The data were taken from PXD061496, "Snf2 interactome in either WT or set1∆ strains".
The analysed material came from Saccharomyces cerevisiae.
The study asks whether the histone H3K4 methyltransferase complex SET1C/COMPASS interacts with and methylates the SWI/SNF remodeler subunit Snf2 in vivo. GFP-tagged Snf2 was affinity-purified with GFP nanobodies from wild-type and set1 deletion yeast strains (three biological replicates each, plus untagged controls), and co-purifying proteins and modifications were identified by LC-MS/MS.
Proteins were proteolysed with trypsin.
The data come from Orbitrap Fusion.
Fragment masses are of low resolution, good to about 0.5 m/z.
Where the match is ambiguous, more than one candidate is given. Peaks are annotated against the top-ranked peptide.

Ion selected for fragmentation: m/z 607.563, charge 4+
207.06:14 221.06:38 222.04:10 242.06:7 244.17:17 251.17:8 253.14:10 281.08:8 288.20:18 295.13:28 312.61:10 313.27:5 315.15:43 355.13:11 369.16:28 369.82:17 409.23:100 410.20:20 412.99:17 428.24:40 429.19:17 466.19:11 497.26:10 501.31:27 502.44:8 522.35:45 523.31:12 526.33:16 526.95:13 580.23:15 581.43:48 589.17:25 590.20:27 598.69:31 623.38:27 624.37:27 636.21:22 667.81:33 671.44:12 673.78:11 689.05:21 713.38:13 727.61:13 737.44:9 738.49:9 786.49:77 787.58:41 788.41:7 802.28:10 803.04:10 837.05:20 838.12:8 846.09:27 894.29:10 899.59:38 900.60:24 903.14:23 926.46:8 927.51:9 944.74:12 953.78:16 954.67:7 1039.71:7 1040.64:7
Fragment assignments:
409.23 → y3
522.35 → y4
624.37 → b5
623.38 → y5
903.14 → b15^2
636.21 → b16^3
689.05 → y11^2
410.20 → y3+i
412.99 → b7^2
953.78 → b16^2
523.31 → y4+i
802.28 → b13^2 or y13^2
738.49 → y6
737.44 → b6 or b12^2
242.06 → a2
Interpretation: LRPEQLSNIIH(cam)DESDTISFR
Estimated confidence: very low
Could also be: LRPEQLSNIIHD(cam)ESDTISFR - very low; LRPEQLSNIIHDE(cam)SDTISFR - very low
The site of the modification is ambiguous.
Measured neutral mass: 2426.223 Da